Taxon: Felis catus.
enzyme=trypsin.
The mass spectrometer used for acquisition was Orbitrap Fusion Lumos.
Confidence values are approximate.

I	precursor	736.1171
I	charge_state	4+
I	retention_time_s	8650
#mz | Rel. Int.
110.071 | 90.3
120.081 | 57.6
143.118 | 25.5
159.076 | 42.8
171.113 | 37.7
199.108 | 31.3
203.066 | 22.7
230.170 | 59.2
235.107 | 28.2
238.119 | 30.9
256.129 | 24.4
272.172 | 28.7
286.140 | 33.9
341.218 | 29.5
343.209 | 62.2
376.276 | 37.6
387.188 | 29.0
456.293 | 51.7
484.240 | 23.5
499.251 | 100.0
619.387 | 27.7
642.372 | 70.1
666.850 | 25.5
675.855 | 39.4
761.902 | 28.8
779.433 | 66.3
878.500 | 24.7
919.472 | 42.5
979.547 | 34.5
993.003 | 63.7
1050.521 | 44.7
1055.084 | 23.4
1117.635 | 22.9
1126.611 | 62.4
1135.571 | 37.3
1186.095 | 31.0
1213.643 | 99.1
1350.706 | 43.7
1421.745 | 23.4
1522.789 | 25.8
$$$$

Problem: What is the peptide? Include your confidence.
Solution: TGLDSPTGIDFSDITAHSFTVHWIAPR, high

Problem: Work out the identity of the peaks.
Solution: 272.17 = y2, 343.21 = y3, 456.29 = y4, 642.37 = y5, 779.43 = y6, 878.50 = y7, 979.55 = y8, 1126.61 = y9, 1213.64 = y10, 1350.71 = y11, 675.86 = y11++, 1421.75 = y12, 1522.79 = y13, 761.90 = y13++, 919.47 = y16++, 993.00 = y17++, 1050.52 = y18++, 1135.57 = y20++, 1186.10 = y21++, 159.08 = b2, 387.19 = b4, 666.85 = y11-H2O++, 143.12 = internal-GL-CO, 171.11 = internal-GL, 199.11 = internal-PT, 203.07 = internal-DS, 235.11 = internal-FS, 238.12 = internal-PTG-H2O, 256.13 = internal-PTG, 286.14 = internal-GLD, 484.24 = internal-PTGID, 110.07 = imm H, 120.08 = imm F

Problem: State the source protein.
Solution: Fibronectin (FN1, A0ABI7ZUC0), residues 1447 to 1473.